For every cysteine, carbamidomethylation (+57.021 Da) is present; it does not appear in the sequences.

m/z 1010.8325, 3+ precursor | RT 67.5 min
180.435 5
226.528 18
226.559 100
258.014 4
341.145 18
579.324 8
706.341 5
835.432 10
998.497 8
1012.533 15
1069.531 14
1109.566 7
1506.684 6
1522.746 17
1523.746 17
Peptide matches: {"GHILAEDVYAPQDVPSTQTTNVDGYAIR": "60%"}
Matched peaks: 341.145 int. PQD | 1523.746 y14 iso1 | 1522.746 y14 | 1069.531 b10 | 835.432 b8 | 579.324 y5 | 998.497 b9 | 1109.566 y10

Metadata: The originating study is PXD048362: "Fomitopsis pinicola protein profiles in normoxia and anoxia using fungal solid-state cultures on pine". The analysed material came from Fomitopsis pinicola. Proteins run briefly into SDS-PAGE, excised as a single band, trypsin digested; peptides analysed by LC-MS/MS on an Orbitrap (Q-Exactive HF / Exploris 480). The proteins were cleaved with trypsin. The data come from Orbitrap Exploris 480.